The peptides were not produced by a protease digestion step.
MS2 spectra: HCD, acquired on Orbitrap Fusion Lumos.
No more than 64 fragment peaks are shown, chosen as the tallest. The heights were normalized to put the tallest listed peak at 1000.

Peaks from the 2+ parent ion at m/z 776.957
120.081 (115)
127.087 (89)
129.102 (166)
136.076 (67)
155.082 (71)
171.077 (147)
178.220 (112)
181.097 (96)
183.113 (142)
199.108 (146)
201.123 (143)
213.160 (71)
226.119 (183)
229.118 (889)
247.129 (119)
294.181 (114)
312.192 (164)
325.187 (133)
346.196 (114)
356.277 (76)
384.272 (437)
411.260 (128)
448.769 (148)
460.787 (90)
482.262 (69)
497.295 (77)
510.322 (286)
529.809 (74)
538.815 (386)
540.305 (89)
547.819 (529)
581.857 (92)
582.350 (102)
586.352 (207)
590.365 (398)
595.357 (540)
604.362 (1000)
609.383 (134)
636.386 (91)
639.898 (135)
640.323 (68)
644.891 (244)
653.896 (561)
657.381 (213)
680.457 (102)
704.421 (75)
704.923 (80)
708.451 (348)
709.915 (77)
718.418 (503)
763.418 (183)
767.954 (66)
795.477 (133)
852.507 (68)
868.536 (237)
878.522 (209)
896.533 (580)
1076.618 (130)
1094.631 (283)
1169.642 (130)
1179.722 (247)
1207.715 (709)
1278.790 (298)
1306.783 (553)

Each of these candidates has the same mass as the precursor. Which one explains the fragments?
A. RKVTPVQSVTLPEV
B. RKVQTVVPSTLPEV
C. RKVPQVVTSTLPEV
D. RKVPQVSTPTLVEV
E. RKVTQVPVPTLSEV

The answer is D. Counting the matched b and y ions gives 9 for A, 6 for B, 8 for C, 18 for D and 6 for E.

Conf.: confident
Fragment annotation:
247.129  y2
346.196  y3
657.381  y6
1169.642  y11
384.272  b3
609.383  b5
708.451  b6
795.477  b7
896.533  b8
448.769  b8²⁺
497.295  b9²⁺
1094.631  b10
547.819  b10²⁺
1207.715  b11
604.362  b11²⁺
1306.783  b12
653.896  b12²⁺
718.418  b13²⁺
229.118  y2-H2O
878.522  b8-H2O
1076.618  b10-H2O
538.815  b10-H2O²⁺
595.357  b11-H2O²⁺
644.891  b12-H2O²⁺
356.277  a3
680.457  a6
868.536  a8
1179.722  a11
1278.790  a12
767.954  prec-H2O²⁺
181.097  int. TP-H2O
199.108  int. TP
213.160  int. LV
226.119  int. PQ
294.181  int. PTL-H2O
312.192  int. PTL
325.187  int. VPQ
411.260  int. PTLV
540.305  int. PTLVE